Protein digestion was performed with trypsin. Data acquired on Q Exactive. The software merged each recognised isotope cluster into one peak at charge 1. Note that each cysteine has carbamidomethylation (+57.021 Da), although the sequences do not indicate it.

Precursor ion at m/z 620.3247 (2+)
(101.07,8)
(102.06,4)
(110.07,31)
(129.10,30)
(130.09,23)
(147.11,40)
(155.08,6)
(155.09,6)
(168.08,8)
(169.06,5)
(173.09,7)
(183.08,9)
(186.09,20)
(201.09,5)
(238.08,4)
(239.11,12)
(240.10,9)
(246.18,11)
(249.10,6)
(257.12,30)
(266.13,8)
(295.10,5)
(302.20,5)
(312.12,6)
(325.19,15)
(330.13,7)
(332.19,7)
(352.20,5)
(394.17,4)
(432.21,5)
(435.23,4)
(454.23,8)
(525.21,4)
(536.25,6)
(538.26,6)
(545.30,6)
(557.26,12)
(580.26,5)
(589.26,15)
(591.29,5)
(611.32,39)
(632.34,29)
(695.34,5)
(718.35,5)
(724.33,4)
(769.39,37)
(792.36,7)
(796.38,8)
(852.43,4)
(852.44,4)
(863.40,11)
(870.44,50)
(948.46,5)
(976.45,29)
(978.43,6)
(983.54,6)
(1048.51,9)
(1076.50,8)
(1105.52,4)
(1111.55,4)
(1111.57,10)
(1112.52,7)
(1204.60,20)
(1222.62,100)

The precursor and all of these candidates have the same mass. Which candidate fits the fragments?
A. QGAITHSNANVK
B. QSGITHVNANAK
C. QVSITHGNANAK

The answer is QGAITHSNANVK, option A.

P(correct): 99%
Peak annotations:
m/z 870.44: y(8)
m/z 147.11: y(1)
m/z 611.32: prec-H2O²⁺
m/z 769.39: y(7)
m/z 110.07: imm. H
m/z 257.12: b(3)
m/z 129.10: y(1)-H2O
m/z 976.45: b(10)-H2O
m/z 632.34: y(6)
m/z 130.09: y(1)-NH3
m/z 186.09: b(2)
m/z 239.11: b(3)-H2O
m/z 246.18: y(2)
m/z 863.40: b(9)-NH3
m/z 1111.57: y(11)
m/z 240.10: b(3)-NH3
m/z 168.08: b(2)-H2O
m/z 101.07: a(1)
m/z 1076.50: b(11)-NH3
m/z 454.23: b(5)-NH3
m/z 792.36: b(8)-NH3
m/z 983.54: y(9)
m/z 538.26: b(11)-H2O²⁺
m/z 545.30: y(5)
m/z 352.20: b(4)-H2O
m/z 432.21: b(9)-NH3²⁺
m/z 169.06: b(2)-NH3
m/z 695.34: b(7)
m/z 591.29: b(6)-NH3
m/z 852.44: y(8)-H2O